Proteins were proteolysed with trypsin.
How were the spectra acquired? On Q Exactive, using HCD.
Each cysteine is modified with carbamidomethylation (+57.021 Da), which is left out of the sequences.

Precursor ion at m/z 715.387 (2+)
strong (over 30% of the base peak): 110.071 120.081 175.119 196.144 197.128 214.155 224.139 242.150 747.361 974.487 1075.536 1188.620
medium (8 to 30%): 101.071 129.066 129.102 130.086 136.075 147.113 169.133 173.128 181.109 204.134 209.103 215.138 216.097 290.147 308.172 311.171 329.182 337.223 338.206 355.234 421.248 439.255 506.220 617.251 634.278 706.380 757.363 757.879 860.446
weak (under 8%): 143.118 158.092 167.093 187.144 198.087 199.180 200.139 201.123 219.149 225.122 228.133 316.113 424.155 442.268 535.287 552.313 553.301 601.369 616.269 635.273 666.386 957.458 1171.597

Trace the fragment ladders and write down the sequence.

The 2+ precursor at m/z 715.387 corresponds to a neutral mass of 1428.759 Da.

y series (read from the C-terminus; start 19.018, water plus a proton):
y1 175.119: +156.101 = R
y2 290.147: +115.028 = D
y4 506.220: +216.073 = perhaps D + T, or E + S (order unknown)
y5 634.278: +128.058 = Q
y6 747.361: +113.083 = L/I
y7 860.446: +113.085 = L/I
y8 974.487: +114.041 = N
y9 1075.536: +101.049 = T
y10 1188.620: +113.084 = L/I
Taking the last y ion from MH+ leaves 241.15 = perhaps L/I + Q (order unknown)

From a start of one proton (1.007), the b ions read from the N-terminal end:
b2 242.150: +241.143 = perhaps L/I + Q (order unknown)
b3 355.234: +113.084 = L/I

Reading, N- to C-terminus: [241.143 Da]LTNLLQ[216.073 Da]DR (unresolved stretches are given as masses). I and L are not distinguished.

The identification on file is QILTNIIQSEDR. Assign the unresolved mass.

241.143 = QI (calculated 241.143)
216.073 = SE (calculated 216.075)
Calculated mass 1428.757 Da; observed 1428.759 Da.

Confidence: almost certain
Interpreted peaks: y1 = 175.119 | y2 = 290.147 | y4 = 506.220 | y5 = 634.278 | y6 = 747.361 | y7 = 860.446 | y8 = 974.487 | y9 = 1075.536 | y10 = 1188.620 | b2 = 242.150 | b3 = 355.234 | y1-17 = 158.092 | y5-18 = 616.269 | y5-17 = 617.251 | y8-17 = 957.458 | y10-17 = 1171.597 | b2-18 = 224.139 | b2-17 = 225.122 | b3-18 = 337.223 | b3-17 = 338.206 | b4-17 = 439.255 | b5-18 = 552.313 | b5-17 = 553.301 | b6-17 = 666.386 | a1 = 101.071 | a2 = 214.155 | precursor-18^2+ = 706.380 | internal-LT-28 = 187.144 | internal-LT-18 = 197.128 | internal-TN-18 = 198.087 | internal-NI-28 = 200.139 | internal-LT = 215.138 | internal-TN = 216.097 | internal-NI = 228.133 | internal-LTN-18 = 311.171 | internal-LTN = 329.182 | internal-ILTN = 442.268